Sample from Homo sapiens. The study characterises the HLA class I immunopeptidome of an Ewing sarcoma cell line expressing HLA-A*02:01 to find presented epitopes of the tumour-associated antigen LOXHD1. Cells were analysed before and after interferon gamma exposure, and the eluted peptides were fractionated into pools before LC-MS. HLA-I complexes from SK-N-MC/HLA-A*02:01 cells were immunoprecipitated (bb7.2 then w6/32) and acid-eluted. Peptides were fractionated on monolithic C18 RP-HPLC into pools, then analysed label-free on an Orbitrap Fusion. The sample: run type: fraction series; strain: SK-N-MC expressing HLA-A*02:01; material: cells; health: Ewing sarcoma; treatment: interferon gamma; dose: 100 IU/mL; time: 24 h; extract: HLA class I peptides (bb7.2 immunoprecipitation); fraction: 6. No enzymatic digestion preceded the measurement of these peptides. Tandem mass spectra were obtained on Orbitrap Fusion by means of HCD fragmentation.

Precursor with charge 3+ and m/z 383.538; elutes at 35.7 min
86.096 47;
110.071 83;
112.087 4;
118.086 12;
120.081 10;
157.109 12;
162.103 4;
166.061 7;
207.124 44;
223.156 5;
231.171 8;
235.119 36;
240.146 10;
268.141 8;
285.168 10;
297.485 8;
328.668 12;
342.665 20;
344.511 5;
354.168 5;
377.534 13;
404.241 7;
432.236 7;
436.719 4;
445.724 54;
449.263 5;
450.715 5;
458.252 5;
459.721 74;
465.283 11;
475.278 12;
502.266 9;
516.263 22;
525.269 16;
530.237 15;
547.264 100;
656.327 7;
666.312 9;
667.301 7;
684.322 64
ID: RQFDHPHIV
Chance of being right: 99%
Mods: none | Molecular formula: C52H77N17O13 | Monoisotopic mass: 1147.5887 Da | Bonds covered: 6 of 8 | Protein: Focal adhesion kinase 1 (PTK2, Q05397) | Residues: 476-484 | Protein's organism: Homo sapiens
Assignments: Imm-L/I (86.096); Imm-H (110.071); Imm-R-NH3 (112.087); y1 (118.086); Imm-F (120.081); int(HP-CO) (207.124); y2 (231.171); int(HP) (235.119); b2-NH3 (268.141); b2 (285.168); b5 2+ (342.665); precursor-H2O 3+ (377.534); a3 (404.241); b3 (432.236); b7-H2O 2+ (450.715); b7 2+ (459.721); y4 (465.283); b8 2+ (516.263); b4-NH3 (530.237); b4 (547.264); a5 (656.327); b5-H2O (666.312); b5-NH3 (667.301); b5 (684.322)